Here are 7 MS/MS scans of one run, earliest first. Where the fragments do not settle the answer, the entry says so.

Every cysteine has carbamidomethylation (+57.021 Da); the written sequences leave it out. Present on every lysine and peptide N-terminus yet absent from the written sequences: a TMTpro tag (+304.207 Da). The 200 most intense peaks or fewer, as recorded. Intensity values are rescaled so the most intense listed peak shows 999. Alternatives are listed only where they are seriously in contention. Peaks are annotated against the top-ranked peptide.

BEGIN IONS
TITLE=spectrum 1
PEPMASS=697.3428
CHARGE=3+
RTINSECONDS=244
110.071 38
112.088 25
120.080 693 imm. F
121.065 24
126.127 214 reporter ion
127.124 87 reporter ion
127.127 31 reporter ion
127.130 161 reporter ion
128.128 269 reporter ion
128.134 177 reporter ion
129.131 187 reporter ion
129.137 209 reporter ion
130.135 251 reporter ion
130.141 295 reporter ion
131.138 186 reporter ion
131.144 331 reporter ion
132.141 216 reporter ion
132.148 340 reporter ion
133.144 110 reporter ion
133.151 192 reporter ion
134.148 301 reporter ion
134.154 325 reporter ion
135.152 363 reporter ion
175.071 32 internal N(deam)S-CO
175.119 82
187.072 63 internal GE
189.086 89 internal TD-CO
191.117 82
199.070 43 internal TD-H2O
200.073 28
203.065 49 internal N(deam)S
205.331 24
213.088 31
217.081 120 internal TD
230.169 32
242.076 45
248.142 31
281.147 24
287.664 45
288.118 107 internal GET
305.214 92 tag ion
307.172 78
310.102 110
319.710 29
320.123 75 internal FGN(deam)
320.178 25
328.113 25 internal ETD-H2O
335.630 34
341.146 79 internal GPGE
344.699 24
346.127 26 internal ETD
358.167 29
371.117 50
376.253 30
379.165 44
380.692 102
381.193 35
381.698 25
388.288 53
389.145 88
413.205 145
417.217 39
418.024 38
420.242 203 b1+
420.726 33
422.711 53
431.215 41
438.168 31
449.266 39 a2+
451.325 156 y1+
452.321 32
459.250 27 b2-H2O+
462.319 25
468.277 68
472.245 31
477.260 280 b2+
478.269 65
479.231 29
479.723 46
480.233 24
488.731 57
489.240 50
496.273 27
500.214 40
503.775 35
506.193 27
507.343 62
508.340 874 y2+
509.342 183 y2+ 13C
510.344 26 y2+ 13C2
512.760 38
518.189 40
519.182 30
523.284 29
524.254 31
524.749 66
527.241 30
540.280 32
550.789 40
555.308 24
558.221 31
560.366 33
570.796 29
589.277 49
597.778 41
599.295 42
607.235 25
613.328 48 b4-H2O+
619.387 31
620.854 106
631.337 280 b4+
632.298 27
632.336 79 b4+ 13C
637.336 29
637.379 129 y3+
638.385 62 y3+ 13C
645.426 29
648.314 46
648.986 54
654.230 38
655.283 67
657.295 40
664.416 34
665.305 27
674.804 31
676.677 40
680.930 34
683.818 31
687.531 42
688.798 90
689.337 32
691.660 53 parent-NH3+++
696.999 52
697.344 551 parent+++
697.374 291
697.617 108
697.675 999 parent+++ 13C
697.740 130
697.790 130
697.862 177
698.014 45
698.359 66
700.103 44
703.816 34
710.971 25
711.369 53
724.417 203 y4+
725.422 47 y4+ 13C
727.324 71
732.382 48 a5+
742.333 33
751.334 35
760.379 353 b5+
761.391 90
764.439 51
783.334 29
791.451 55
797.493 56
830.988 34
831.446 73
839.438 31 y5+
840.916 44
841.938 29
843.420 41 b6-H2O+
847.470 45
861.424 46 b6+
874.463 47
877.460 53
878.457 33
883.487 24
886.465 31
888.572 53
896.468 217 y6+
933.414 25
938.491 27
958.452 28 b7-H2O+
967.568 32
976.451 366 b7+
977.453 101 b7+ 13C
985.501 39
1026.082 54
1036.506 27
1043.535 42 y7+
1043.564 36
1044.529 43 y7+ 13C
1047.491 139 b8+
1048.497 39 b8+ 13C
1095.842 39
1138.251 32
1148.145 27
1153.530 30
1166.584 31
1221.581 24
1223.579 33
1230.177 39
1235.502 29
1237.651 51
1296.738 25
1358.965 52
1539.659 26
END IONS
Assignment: DGPGETDAFGN(deam)SEGK, 0.95
Precursor error: -1.5 ppm

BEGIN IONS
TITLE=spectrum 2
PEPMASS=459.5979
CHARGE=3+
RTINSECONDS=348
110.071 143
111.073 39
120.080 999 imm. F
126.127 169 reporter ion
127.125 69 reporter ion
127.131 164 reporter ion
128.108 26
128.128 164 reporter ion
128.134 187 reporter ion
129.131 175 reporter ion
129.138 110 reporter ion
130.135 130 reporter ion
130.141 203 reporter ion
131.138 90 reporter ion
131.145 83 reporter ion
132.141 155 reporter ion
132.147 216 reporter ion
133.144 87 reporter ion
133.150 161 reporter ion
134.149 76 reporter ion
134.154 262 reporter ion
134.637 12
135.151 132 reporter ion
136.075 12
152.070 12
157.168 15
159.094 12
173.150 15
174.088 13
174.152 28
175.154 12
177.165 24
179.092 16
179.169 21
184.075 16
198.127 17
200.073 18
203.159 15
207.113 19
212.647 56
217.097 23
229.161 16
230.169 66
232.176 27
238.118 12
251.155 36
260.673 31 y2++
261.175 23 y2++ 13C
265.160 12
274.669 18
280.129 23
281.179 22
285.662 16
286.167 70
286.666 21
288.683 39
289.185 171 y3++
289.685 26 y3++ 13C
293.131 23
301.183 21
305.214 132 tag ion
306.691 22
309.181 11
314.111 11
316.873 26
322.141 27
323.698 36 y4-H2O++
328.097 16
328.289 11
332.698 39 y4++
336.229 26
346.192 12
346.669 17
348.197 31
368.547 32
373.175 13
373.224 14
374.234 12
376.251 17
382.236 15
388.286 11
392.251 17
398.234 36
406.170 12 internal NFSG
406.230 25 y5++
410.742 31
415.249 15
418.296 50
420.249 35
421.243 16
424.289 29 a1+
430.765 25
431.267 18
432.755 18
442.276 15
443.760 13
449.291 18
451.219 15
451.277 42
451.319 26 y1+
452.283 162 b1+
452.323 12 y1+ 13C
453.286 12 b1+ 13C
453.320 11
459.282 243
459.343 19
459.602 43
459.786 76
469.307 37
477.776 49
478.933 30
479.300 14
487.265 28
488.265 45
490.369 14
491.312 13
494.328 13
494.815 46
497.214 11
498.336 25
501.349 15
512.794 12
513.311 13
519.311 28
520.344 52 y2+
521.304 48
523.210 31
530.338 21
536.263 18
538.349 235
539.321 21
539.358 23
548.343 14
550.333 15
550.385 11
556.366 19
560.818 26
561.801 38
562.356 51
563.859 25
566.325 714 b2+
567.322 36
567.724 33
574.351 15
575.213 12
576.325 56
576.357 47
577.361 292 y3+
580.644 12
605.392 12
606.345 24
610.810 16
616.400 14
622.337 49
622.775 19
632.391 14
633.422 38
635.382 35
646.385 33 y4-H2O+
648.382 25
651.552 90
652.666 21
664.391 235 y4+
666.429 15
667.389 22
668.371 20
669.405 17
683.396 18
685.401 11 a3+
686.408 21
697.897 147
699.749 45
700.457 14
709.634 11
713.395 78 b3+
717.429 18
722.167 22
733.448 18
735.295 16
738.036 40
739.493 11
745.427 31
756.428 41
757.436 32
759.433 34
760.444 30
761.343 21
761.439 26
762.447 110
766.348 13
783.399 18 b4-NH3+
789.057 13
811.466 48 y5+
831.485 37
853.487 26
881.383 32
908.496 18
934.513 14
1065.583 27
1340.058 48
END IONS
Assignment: FNFSGS(-h2o)K, 0.75; else FNFS(-h2o)GSK, 0.05
The peaks do not settle the modification site.

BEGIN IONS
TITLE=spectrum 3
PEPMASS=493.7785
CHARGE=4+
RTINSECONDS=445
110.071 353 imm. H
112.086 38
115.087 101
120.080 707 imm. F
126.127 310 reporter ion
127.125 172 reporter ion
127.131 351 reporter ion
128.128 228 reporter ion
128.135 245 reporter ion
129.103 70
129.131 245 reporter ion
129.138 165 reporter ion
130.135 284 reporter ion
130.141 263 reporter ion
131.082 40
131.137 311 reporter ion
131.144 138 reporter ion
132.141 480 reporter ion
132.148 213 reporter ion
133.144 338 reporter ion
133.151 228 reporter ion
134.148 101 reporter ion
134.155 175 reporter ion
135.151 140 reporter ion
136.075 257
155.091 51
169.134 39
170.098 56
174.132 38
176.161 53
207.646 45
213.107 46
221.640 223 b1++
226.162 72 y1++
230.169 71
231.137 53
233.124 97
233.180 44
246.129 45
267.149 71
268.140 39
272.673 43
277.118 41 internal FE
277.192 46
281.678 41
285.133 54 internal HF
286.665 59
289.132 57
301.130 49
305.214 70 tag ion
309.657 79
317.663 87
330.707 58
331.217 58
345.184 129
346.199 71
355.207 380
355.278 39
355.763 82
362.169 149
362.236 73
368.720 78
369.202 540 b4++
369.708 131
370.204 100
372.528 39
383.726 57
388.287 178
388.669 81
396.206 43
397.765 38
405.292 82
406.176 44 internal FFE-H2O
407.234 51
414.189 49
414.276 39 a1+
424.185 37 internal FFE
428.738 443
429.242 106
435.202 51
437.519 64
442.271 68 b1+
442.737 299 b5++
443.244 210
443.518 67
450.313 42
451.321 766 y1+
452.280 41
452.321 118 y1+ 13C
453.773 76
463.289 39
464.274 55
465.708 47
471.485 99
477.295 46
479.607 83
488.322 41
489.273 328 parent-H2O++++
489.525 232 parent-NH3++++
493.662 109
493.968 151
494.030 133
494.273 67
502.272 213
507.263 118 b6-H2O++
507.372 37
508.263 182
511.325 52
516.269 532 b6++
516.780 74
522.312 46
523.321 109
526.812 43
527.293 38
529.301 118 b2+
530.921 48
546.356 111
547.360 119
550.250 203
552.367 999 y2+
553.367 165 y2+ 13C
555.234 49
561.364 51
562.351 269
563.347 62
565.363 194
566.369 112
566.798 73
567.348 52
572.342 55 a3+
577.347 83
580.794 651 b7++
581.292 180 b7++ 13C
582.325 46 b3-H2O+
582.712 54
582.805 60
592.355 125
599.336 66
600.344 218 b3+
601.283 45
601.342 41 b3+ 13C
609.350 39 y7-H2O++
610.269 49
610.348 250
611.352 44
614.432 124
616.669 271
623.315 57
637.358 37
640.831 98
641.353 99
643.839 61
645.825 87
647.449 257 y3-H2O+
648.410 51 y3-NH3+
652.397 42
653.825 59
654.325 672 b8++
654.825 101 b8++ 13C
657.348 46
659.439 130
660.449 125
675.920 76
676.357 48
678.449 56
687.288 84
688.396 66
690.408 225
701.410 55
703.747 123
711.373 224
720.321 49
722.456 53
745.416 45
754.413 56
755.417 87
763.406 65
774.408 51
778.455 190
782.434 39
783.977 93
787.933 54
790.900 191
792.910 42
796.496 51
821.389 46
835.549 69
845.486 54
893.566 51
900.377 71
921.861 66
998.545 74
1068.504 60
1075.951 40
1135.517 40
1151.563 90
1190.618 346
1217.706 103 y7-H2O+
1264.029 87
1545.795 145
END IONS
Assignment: HSAHFFEFLTK, 0.99
Precursor error: -0.7 ppm

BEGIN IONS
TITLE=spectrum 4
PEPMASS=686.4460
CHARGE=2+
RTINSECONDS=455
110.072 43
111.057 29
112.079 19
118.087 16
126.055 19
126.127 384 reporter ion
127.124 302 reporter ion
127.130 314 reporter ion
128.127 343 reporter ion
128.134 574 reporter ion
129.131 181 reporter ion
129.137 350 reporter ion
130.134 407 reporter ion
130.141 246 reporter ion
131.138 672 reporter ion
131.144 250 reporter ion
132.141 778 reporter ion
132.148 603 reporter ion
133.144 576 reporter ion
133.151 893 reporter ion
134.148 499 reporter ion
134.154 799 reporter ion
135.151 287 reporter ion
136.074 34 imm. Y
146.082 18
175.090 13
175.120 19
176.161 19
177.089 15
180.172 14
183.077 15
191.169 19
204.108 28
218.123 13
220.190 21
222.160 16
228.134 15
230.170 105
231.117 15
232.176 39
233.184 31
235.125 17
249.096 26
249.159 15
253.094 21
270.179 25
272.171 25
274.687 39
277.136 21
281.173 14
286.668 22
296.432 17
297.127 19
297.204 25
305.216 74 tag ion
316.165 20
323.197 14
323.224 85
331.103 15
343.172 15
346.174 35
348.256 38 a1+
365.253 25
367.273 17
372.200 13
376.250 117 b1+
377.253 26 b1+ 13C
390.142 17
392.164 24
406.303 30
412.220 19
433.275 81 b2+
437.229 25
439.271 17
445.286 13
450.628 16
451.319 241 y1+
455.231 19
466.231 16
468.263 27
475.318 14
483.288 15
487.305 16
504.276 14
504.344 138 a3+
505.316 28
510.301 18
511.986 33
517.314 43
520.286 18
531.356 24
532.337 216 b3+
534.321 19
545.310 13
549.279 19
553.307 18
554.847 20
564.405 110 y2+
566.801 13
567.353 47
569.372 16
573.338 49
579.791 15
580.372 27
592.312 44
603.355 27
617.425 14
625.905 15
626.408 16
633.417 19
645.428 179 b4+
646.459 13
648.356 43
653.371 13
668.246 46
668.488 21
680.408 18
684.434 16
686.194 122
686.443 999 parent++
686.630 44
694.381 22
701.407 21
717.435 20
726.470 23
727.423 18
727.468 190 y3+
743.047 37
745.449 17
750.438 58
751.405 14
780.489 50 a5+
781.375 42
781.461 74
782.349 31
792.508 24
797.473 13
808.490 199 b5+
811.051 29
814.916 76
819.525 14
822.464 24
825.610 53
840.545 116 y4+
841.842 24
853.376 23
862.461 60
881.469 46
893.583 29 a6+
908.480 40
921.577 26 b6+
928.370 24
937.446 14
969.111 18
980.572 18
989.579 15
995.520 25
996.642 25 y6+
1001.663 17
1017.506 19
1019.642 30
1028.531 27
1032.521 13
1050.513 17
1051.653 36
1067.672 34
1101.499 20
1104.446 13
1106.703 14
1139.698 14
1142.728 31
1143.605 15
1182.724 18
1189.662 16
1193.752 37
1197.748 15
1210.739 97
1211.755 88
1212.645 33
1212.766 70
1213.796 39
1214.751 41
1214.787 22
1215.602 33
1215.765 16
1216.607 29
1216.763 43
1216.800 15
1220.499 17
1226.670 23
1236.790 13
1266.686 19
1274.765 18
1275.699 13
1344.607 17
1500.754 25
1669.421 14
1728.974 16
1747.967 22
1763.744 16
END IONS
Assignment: AGVIYLK, 0.98
Precursor error: -0.6 ppm

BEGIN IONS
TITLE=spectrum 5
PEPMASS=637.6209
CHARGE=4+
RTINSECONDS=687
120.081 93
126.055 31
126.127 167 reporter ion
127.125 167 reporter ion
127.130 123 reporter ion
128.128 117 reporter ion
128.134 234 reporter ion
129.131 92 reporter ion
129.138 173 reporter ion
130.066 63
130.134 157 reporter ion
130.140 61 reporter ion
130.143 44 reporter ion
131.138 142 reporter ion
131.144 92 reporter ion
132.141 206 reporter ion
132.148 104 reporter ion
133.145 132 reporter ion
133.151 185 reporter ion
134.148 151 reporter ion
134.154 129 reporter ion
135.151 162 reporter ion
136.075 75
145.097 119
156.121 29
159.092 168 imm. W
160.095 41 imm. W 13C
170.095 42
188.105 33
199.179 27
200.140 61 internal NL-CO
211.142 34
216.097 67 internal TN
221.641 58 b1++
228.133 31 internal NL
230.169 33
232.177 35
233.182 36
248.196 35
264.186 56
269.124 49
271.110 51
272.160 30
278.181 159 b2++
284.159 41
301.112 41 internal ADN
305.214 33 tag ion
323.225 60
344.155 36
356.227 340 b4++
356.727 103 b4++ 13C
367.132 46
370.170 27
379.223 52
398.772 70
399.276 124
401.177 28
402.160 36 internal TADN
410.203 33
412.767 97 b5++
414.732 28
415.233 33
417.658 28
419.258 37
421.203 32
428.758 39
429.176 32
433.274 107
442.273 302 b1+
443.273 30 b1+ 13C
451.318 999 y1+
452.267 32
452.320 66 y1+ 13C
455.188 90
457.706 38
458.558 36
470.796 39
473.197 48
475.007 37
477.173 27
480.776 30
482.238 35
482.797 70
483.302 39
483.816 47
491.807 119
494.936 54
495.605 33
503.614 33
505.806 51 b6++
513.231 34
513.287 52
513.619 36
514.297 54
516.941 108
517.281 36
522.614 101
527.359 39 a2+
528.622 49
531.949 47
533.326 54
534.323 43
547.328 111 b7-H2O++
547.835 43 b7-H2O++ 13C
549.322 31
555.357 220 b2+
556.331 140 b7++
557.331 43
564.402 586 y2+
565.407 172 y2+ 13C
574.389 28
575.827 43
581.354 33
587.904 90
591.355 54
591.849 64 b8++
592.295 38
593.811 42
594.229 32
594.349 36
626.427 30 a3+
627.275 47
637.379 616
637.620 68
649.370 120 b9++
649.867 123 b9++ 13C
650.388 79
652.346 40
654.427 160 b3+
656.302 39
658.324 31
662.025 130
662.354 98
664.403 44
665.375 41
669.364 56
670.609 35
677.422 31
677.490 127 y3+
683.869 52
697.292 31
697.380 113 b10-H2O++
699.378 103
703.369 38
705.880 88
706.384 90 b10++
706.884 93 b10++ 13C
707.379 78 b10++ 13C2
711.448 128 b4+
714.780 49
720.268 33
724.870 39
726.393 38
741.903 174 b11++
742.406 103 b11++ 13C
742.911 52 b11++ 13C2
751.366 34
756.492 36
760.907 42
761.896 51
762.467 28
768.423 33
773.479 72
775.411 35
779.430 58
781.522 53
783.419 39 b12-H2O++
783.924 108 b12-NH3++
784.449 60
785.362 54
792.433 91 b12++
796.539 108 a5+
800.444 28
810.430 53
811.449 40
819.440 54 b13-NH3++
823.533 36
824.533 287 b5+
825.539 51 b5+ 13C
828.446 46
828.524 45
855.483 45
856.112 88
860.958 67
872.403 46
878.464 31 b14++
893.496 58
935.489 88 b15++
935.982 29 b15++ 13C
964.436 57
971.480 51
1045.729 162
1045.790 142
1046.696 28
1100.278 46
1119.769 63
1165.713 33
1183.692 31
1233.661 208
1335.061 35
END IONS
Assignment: HLVGLWTADNATATNLLK isolated at M+1, 0.99

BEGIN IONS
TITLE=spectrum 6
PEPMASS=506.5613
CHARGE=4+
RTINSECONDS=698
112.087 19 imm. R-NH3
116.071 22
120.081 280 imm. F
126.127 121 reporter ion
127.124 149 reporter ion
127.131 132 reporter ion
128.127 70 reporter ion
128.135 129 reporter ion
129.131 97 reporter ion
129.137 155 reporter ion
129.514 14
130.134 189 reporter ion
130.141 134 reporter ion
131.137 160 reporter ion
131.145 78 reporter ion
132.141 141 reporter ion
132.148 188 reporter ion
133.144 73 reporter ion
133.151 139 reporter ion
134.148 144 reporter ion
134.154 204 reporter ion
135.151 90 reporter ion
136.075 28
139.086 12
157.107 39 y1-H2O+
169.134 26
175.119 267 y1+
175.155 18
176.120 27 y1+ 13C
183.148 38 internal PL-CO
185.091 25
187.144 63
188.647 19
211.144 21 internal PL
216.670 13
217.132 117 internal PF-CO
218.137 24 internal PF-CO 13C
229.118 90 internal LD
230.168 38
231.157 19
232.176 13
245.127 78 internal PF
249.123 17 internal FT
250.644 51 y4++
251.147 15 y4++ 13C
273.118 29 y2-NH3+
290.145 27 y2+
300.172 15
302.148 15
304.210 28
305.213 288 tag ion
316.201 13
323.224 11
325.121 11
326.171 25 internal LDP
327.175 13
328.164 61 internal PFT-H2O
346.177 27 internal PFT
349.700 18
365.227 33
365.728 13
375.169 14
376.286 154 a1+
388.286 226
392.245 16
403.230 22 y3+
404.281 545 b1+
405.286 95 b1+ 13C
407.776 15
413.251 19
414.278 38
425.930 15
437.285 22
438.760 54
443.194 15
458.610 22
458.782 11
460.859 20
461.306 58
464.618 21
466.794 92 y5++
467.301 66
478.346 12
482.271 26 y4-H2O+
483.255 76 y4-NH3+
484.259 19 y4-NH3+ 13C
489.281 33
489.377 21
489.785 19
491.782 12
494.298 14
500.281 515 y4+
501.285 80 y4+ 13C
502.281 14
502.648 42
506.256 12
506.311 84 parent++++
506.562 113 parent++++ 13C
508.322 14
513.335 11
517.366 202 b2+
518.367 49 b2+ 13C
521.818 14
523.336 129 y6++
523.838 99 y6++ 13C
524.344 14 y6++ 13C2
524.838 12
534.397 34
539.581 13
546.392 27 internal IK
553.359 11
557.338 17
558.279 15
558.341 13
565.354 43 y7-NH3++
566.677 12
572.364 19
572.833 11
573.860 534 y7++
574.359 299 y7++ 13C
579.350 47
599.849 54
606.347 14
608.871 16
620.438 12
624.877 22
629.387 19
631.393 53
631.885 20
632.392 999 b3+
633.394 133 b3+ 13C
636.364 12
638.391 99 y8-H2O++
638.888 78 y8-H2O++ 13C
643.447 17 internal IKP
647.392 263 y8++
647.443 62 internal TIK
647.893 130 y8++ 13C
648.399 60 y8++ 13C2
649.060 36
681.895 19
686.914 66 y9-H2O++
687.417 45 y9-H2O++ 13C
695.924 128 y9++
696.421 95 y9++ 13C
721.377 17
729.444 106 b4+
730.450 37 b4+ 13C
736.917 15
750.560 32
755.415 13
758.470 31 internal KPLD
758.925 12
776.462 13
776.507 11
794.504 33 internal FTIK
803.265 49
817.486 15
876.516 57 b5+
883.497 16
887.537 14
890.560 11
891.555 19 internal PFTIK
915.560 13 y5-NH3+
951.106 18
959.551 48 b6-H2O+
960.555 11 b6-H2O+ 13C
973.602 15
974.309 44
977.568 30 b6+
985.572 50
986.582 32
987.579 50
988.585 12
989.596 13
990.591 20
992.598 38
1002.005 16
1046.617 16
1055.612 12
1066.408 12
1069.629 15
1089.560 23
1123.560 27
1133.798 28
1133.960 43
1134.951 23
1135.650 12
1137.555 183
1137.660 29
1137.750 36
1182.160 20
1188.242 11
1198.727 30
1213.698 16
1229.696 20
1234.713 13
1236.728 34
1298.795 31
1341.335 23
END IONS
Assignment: VLDPFTIKPLDR isolated at M+1, 0.99

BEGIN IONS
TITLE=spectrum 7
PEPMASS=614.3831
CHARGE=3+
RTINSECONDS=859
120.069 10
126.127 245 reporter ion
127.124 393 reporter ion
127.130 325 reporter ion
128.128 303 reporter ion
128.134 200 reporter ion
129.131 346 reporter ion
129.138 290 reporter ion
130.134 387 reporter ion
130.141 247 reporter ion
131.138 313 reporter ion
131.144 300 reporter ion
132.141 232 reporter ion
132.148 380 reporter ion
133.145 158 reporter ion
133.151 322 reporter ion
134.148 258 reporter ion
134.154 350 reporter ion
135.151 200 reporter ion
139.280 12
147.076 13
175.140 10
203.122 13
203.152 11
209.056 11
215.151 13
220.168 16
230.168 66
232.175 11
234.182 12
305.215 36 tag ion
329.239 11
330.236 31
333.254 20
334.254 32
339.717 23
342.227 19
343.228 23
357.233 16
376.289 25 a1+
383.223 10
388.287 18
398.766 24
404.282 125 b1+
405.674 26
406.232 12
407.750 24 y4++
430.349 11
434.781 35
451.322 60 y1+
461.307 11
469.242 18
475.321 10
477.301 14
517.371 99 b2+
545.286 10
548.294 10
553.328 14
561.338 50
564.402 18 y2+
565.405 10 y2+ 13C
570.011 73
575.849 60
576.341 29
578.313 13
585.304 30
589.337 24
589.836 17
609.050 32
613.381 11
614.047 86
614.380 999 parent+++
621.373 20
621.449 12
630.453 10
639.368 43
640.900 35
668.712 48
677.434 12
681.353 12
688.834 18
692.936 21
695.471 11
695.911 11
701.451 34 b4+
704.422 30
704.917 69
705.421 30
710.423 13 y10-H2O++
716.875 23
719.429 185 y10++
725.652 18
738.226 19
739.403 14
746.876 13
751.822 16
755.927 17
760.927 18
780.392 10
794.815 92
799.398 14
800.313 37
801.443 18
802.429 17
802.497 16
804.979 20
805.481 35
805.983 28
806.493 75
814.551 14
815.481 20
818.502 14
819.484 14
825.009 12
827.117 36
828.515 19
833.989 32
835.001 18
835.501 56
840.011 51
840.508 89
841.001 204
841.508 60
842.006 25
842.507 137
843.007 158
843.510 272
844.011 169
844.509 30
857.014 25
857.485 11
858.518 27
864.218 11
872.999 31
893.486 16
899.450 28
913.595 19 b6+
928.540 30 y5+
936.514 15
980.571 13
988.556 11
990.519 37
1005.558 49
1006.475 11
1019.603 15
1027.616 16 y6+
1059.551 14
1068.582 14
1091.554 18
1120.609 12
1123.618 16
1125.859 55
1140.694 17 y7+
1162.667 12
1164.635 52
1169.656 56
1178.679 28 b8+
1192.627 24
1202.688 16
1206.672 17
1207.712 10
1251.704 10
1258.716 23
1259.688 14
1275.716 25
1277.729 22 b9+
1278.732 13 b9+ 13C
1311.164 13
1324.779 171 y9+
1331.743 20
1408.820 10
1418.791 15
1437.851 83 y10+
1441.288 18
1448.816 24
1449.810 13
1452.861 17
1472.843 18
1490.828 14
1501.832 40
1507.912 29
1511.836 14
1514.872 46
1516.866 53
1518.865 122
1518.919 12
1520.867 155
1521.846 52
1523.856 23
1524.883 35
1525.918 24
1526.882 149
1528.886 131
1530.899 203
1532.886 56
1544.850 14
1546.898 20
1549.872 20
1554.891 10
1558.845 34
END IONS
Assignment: VLPSIVNEVLK with a sodium ion in place of a proton (+21.982 Da); the site is not settled, 0.90

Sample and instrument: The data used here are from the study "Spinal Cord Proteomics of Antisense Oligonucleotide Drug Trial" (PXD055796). Sample organism: Homo sapiens. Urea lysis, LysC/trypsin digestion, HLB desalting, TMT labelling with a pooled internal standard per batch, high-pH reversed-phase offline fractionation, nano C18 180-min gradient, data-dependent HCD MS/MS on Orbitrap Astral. The sample: run type: fraction series; material: spinal cord tissue; extract: high-pH reversed-phase peptide fraction; fraction: 28. Protein digestion was performed with trypsin. Spectra were recorded on Orbitrap Astral using HCD fragmentation.